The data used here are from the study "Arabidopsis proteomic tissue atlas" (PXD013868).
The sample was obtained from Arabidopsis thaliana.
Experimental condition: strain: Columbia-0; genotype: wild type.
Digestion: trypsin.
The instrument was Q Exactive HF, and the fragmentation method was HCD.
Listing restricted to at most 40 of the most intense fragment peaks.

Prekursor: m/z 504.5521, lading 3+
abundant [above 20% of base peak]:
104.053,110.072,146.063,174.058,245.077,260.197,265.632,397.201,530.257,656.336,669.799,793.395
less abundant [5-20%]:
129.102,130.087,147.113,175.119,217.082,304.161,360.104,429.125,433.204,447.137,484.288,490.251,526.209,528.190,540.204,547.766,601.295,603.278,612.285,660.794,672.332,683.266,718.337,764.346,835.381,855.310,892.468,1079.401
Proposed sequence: [Acetyl]-MDEDSVHGDSHLK (confidence 99%)
PTMs: acetylation on the N-terminus | Theoretical neutral mass: 1510.6358 Da | Error: -0.9 ppm | Explained intensity: 73% | Bond coverage: 10 of 12 | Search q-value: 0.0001 | Observed mass: 1510.634 Da | Residues the ladder does not order: G8-D9, S10-H11
Annotation:
| m/z | ion |
|---|---|
| 146.063 | a1 |
| 104.053 | imm(M) |
| 174.058 | b1 |
| 669.799 | y12^2 |
| 793.395 | y7 |
| 656.336 | y6 |
| 110.072 | imm(H) |
| 397.201 | y7^2 |
| 245.077 | internal DE |
| 260.197 | y2 |
| 147.113 | y1 |
| 129.102 | y1-18 |
| 547.766 | y10^2 |
| 217.082 | internal DE-28 |
| 484.288 | y4 |
| 612.285 | y11^2 |
| 360.104 | internal DED |
| 490.251 | y9^2 |
| 447.137 | internal DEDS |
| 660.794 | y12-18^2 |
| 130.087 | y1-17 |
| 683.266 | b12^2 |
| 603.278 | y11-18^2 |
| 892.468 | y8 |